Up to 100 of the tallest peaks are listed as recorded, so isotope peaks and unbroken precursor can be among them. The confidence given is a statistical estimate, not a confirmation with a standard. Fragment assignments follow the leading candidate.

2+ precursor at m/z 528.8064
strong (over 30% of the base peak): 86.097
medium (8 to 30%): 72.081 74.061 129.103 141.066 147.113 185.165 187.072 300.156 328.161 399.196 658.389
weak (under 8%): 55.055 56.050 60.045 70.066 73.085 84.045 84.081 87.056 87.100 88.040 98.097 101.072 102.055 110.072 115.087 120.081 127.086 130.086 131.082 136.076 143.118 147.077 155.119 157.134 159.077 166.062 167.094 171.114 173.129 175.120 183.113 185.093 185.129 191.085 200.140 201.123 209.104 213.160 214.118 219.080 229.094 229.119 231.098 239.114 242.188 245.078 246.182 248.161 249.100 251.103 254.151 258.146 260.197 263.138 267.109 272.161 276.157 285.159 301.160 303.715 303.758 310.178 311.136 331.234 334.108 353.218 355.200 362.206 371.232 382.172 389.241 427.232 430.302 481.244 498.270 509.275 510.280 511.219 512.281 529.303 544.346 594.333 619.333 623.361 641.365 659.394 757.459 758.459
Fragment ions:
ion	m/z
y1 +K	147.113
y2 +I	260.197
y3 +A	331.234
y4 +V	430.302
y5 +N	544.346
y6 +N	658.389
y7 +V	757.459
b2 +AD	187.072
b3 +L	300.156
y1-H2O	129.103
y1-NH3	130.086
y2-H2O	242.188
y6-NH3	641.365
a2	159.077
a3	272.161
int VA-CO	143.118
int AI-CO	157.134
int VA	171.114
int AI	185.129
int LV-CO	185.165
int DL-CO	201.123
int LV	213.160
int VN	214.118
int NN	229.094
int DL	229.119
int VNN	328.161
int NNVA	399.196
int VNNV	427.232
imm V	72.081
imm K-NH3	84.081
imm L/I	86.097
imm N	87.056
imm D	88.040
imm V isotope	73.085
imm L/I isotope	87.100
b3 isotope	301.160
y6 isotope	659.394
y7 isotope	758.459
Possible peptides:
1. ADLVNNVAIK, probability 99%
Mods: none
Molecular formula: C46H81N13O15
Error: +0.7 ppm
Bond coverage: 8 of 9
Residues whose order the peaks leave open: A1-D2

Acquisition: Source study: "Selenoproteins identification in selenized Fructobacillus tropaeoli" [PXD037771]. The sample was prepared from Fructobacillus tropaeoli. Conditions of this sample: strain: CRL 2034; material: cell-free extract; medium: MRSf; time: 24 h growth; extract: size-exclusion chromatography selenium peak fraction, trypsin digest. The protease here was trypsin. Which instrument and fragmentation? Q Exactive HF and HCD.